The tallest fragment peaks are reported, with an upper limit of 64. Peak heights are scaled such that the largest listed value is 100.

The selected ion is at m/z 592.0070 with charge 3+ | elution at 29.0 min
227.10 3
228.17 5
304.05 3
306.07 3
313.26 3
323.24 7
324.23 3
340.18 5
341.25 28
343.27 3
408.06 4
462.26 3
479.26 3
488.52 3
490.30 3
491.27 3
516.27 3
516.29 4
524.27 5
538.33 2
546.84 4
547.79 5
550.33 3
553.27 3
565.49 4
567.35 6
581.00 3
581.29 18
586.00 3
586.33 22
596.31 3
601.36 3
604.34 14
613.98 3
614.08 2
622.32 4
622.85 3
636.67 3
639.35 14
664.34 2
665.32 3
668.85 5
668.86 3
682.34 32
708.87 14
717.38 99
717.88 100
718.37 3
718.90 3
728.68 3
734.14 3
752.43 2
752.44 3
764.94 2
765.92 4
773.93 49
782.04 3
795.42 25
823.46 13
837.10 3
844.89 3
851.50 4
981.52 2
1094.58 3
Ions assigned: 524.27 = y4; 581.29 = y5; 682.34 = y6; 795.42 = y7; 462.26 = y8++; 1094.58 = y10; 547.79 = y10++; 604.34 = y11++; 668.85 = y12++; 717.38 = y13++; 773.93 = y14++; 516.29 = y14+++; 823.46 = y15++; 341.25 = b3; 567.35 = b5; 851.50 = b8; 490.30 = b9++; 546.84 = b10++; 708.87 = y13-NH3++; 323.24 = b3-H2O; 324.23 = b3-NH3; 550.33 = b5-NH3; 538.33 = b10-NH3++; 313.26 = a3; 586.00 = prec-H2O+++; 586.33 = prec-NH3+++; 227.10 = int. PE; 639.35 = int. PELNGK; 717.88 = y13++ iso1
Top candidate: KVIPELNGKLTGMAFR, probability 99%
Modifications: none; Calculated mass: 1772.9971 Da; Error: +1.2 ppm; Bonds covered: 11 of 15

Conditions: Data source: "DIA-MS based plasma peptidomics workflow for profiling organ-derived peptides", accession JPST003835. Origin (species): Mus musculus. Recorded for this sample: material: muscle; extract: endogenous peptide extract. These are peptides measured without any protease digest. Source instrument: timsTOF HT.